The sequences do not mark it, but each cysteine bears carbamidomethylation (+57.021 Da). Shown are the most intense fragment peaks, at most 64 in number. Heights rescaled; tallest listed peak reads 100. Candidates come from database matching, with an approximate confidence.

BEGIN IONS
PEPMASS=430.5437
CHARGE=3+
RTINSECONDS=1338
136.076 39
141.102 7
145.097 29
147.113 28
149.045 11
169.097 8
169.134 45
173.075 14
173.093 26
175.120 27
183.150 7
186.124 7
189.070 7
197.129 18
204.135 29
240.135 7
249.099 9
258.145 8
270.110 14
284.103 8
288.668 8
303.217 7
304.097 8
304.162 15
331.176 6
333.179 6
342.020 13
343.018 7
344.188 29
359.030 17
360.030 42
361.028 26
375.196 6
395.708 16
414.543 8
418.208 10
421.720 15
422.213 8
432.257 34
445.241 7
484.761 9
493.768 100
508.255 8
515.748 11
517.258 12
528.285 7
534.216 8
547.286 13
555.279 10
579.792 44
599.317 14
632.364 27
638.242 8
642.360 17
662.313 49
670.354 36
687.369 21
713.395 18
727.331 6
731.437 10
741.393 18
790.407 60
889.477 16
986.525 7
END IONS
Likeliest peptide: MGDPVKDDERK
Est. probability: 99%
Other contenders: nothing close
Error: +0.9 ppm | Bonds covered: 10 of 10
Fragment ions:
mz,ion
493.768,y_8^2
790.407,y_6
662.313,y_5
579.792,y_10^2
432.257,y_3
147.113,y_1
395.708,y_6^2
889.477,y_7
270.110,int GDP
547.286,y_4
555.279,int PVKDD
484.761,y_8-H2O^2
304.097,b_3
189.070,b_2
445.241,y_7^2
303.217,y_2
986.525,y_8

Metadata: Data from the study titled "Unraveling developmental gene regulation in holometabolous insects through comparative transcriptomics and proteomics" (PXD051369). Source organism: Bombyx mori. Conditions of this sample: material: whole animal; time: pupa, day 3 post-pupation; stage: pupa. For digestion, trypsin was used. Fragment spectra were generated by HCD and measured on Orbitrap Exploris 480.